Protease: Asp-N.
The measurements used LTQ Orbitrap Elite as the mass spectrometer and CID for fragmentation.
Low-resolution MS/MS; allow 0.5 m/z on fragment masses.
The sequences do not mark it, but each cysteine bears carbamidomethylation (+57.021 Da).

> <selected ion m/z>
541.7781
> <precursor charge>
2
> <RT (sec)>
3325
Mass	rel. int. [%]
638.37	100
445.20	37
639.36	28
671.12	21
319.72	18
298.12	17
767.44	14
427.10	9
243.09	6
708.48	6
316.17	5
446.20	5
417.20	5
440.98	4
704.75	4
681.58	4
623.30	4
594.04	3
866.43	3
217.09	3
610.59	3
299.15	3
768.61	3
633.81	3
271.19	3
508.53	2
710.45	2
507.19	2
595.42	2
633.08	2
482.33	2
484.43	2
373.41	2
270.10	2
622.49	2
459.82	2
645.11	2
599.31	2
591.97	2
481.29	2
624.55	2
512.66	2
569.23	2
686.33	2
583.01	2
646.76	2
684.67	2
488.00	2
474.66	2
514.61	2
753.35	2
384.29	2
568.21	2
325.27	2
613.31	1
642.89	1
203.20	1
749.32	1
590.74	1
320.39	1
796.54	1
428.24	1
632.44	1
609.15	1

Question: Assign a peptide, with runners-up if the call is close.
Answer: DSIEPPARPT (99%)

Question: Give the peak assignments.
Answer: 217.09 [y2]; 271.19 [y5 2+]; 298.12 [b3-H2O]; 316.17 [b3]; 319.72 [y6 2+]; 417.20 [a4]; 427.10 [b4-H2O]; 428.24 [b4-H2O M+1]; 445.20 [b4]; 446.20 [b4 M+1]; 484.43 [y9 2+]; 638.37 [y6]; 710.45 [b7]; 767.44 [y7]; 768.61 [y7 M+1]; 866.43 [b8]

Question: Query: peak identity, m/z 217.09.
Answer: What appears at m/z 217.09 is y2, namely the last 2 residues (PT), charge 1+.

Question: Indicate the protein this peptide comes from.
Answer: Elongation factor 1-alpha-A (tef101, P0CT53), residues 231 to 240 (not unique: other genes encoding it, 1).